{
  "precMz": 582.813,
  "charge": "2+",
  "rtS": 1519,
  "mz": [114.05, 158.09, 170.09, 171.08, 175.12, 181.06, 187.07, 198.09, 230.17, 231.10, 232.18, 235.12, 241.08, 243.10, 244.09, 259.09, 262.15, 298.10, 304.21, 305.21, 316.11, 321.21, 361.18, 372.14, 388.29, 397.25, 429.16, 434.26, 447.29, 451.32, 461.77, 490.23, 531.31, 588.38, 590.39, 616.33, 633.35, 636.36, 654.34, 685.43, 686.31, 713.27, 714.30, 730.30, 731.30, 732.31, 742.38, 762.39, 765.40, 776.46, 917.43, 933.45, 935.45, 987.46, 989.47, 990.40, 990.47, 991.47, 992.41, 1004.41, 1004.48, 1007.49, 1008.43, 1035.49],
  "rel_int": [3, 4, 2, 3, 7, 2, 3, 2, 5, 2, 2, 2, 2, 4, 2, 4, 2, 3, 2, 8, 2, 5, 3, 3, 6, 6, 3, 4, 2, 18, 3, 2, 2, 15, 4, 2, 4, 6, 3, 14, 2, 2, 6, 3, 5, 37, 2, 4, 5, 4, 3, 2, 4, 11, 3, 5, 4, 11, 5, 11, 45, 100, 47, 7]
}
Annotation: 114.05 = b1; 243.10 = b2; 305.21 = tag ion; 372.14 = b3; 397.25 = y4 2+; 429.16 = b4; 451.32 = y1; 461.77 = y5 2+; 590.39 = y2-NH3; 686.31 = a6; 714.30 = b6; 776.46 = y4-NH3
Proposed sequence: [+42.0106]-AEEGERK[+304.2071]
ID confidence: good
Modified residues: acetylation on the N-terminus and a TMTpro tag on K7 | Calculated mass: 1163.6107 Da | Backbone bonds with an ion: 5 of 6 | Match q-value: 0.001 | Protein: Large ribosomal subunit protein uL30-like 1 (Rpl7l1, Q9D8M4) | Organism: Mus musculus | Order not shown by the fragments: E5-R6

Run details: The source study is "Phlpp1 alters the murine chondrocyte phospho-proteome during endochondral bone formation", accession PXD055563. The sample is from Mus musculus. Sample conditions: material: chondrocytes; extract: total protein (unenriched); fraction: 03. For digestion, trypsin was used. MS instrument: Orbitrap Fusion Lumos.